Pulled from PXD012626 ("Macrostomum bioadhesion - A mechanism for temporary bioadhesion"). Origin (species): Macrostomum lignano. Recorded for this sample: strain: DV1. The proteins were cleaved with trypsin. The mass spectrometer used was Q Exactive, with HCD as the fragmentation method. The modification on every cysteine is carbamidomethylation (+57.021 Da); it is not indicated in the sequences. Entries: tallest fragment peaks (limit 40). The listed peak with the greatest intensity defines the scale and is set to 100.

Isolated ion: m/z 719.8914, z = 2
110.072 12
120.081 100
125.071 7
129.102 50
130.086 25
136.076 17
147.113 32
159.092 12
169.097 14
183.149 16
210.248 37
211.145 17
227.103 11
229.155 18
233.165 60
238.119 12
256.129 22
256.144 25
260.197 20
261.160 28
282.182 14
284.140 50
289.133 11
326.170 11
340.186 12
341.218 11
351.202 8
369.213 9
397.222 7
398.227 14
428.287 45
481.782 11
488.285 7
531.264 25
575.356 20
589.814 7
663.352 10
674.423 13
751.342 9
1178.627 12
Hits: {"IFTDCKVFPALK": "confident, 99%"}
PTMs: only the fixed ones
Molecular formula: C68H107N15O17S
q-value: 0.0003
Measured neutral mass: 1437.768 Da
Order not fixed by the main ion series: T3-D4, C5-K6, P9-A10
Ions assigned:
110.072 12 none
120.081 100 Imm-F
125.071 7 none
129.102 50 y1-H2O
130.086 25 y1-NH3
136.076 17 none
147.113 32 y1
159.092 12 none
169.097 14 int. PA
183.149 16 none
210.248 37 none
211.145 17 none
227.103 11 none
229.155 18 none
233.165 60 a2
238.119 12 none
256.129 22 none
256.144 25 none
260.197 20 y2
261.160 28 b2
282.182 14 int. PAL
284.140 50 none
289.133 11 int. CK
326.170 11 none
340.186 12 none
341.218 11 none
351.202 8 none
369.213 9 none
397.222 7 none
398.227 14 none
428.287 45 y4
481.782 11 y8^2
488.285 7 none
531.264 25 none
575.356 20 y5
589.814 7 y10^2
663.352 10 y11^2
674.423 13 y6
751.342 9 none
1178.627 12 y10